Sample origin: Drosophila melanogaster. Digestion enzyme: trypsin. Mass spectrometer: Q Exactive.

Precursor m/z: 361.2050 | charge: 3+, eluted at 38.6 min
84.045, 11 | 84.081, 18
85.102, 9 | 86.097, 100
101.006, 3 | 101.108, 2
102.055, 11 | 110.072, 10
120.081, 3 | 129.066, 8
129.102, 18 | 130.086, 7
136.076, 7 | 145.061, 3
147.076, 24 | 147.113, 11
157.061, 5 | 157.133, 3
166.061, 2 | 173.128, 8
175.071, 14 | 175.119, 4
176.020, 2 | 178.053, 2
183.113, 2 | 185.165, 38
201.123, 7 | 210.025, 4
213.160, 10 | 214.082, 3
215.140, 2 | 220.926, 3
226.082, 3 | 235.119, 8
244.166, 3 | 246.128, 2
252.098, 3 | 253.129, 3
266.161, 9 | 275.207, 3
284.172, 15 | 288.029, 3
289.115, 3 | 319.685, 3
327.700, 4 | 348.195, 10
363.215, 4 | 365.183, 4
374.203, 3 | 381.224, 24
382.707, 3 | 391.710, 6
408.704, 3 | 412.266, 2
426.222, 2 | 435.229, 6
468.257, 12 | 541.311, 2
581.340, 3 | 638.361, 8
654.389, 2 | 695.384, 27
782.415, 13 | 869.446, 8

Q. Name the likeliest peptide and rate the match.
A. VLSSGGLSPHK - 99%

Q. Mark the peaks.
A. 84.081 is imm(K-NH3), 86.097 is imm(L/I), 101.108 is imm(K), 110.072 is imm(H), 129.102 is y1-H2O, 130.086 is y1-NH3, 145.061 is internal SG, 147.076 is internal SS-CO, 147.113 is y1, 157.061 is internal SS-H2O, 173.128 is internal LS-CO, 175.071 is internal SS, 183.113 is internal LS-H2O, 185.165 is a2, 201.123 is internal LS, 213.160 is b2, 235.119 is internal PH, 266.161 is y2-H2O, 284.172 is y2, 289.115 is internal SSGG, 319.685 is y6 2+, 348.195 is y7 2+, 363.215 is y3-H2O, 381.224 is y3, 382.707 is y8-H2O 2+, 391.710 is y8 2+, 426.222 is y9-H2O 2+, 435.229 is y9 2+, 468.257 is y4, 581.340 is y5, 638.361 is y6, 695.384 is y7, 782.415 is y8, 869.446 is y9

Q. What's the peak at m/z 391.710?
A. The peak at m/z 391.710 is assigned to y8 2+, which represents the last 8 residues (SGGLSPHK), charge 2+.